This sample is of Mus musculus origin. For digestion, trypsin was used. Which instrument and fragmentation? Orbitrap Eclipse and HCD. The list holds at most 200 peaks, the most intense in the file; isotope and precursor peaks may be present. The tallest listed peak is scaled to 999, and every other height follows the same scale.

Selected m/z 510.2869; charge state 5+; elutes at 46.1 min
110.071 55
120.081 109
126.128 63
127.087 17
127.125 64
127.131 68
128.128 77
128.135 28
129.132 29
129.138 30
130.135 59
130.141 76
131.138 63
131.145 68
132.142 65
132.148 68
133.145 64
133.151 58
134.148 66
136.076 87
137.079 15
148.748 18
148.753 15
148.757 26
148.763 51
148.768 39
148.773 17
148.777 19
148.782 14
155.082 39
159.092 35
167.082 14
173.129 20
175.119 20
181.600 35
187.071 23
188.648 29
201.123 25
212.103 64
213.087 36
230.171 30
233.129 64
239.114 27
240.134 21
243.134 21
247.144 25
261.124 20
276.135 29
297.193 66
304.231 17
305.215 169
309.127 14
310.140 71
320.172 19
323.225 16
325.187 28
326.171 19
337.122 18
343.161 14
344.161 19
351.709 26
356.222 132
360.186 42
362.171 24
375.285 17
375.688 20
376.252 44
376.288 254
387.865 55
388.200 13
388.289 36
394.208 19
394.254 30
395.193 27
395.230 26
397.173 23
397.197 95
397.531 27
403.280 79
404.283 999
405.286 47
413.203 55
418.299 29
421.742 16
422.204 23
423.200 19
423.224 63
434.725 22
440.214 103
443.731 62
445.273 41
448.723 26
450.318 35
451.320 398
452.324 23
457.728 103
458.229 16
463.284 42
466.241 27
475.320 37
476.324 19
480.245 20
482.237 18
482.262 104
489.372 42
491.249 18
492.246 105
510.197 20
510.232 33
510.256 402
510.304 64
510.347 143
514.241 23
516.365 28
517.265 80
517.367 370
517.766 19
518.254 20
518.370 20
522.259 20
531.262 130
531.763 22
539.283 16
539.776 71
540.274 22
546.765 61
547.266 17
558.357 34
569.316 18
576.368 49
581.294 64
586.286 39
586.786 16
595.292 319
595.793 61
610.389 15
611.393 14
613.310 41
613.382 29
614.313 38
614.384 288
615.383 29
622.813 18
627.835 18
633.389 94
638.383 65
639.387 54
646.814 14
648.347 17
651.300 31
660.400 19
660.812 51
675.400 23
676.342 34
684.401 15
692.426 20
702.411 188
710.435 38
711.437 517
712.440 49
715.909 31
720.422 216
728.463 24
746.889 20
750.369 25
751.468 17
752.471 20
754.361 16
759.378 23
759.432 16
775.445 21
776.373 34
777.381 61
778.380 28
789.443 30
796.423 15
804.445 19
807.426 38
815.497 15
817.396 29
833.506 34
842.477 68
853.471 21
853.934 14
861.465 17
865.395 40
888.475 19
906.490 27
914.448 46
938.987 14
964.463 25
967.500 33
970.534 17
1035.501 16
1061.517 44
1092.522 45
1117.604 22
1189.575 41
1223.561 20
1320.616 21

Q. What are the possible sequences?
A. {"(tmtpro)-VIPGGIDVHTHFQMPYK(tmtpro)": "99%"}

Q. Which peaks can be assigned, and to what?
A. 110.071 (imm(H)), 120.081 (imm(F)), 126.128 (reporter), 127.087 (int PG-CO), 127.125 (reporter), 127.131 (reporter), 128.128 (reporter), 128.135 (reporter), 129.132 (reporter), 129.138 (reporter), 130.135 (reporter), 130.141 (reporter), 131.138 (reporter), 131.145 (reporter), 132.142 (reporter), 132.148 (reporter), 133.145 (reporter), 133.151 (reporter), 134.148 (reporter), 136.076 (imm(Y)), 137.079 (imm(Y) iso1), 155.082 (int PG), 212.103 (int PGG), 233.129 (int PY-CO), 239.114 (int HT), 261.124 (int PY), 276.135 (int FQ), 305.215 (cleaved tag), 325.187 (int IPGG), 343.161 (int GGID), 356.222 (y3^2+), 376.288 (a1), 404.283 (b1), 405.286 (b1 iso1), 421.742 (y4^2+), 440.214 (int PGGID), 451.320 (y1), 452.324 (y1 iso1), 489.372 (a2), 514.241 (int THFQ), 517.367 (b2), 518.370 (b2 iso1), 539.283 (int PGGIDV), 569.316 (b13^3+), 614.384 (y2), 615.383 (y2 iso1), 627.835 (y7^2+), 711.437 (y3), 712.440 (y3 iso1), 715.909 (b11^2+), 728.463 (b5), 746.889 (y9^2+), 789.443 (b12^2+), 796.423 (y10^2+), 842.477 (y4), 853.471 (b13^2+), 853.934 (y11^2+), 938.987 (y13^2+), 970.534 (y5), 1117.604 (y6)

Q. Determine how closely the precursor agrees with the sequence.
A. The expected m/z is 510.2866, making the error +0.6 ppm.